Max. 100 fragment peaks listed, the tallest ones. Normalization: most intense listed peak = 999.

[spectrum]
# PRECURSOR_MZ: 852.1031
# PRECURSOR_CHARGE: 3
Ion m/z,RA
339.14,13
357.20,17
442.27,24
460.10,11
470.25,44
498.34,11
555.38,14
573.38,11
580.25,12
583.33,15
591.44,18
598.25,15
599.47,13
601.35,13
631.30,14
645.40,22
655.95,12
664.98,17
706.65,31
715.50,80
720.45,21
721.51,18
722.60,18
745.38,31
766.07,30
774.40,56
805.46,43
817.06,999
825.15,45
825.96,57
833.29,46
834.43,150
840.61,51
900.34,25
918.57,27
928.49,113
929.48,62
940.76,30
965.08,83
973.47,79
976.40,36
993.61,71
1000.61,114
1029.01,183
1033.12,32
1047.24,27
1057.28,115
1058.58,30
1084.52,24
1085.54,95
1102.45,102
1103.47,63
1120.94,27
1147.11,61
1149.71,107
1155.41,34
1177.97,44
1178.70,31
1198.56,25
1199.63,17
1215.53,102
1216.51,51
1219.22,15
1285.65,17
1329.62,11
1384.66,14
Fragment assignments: y7 (805.46) | y8 (918.57) | y17(2+) (965.08) | y18(2+) (993.61) | y19(2+) (1029.01) | y20(2+) (1085.54) | b11 (1000.61) | b20(2+) (1047.24) | b22(2+) (1147.11) | a5 (470.25)
Match: AQNAIAGEGMGISH(+57.02)ELITLEISSR (25%); AQNAIAGEGM(+57.02)GISHELITLEISSR (20%); AQNAIAGEGMGISHE(+57.02)LITLEISSR (20%); AQNAIAGE(+57.02)GMGISHELITLEISSR (5%)
The peaks do not settle the modification site.

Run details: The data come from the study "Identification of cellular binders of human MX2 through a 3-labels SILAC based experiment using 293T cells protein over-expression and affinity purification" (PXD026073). This sample is of Homo sapiens origin. Conditions of this sample: strain: 293T; material: cell lysate; extract: streptavidin affinity purification. The sample was digested using trypsin. MS used: LTQ Orbitrap Velos. Fragment m/z values are accurate only to about 0.5.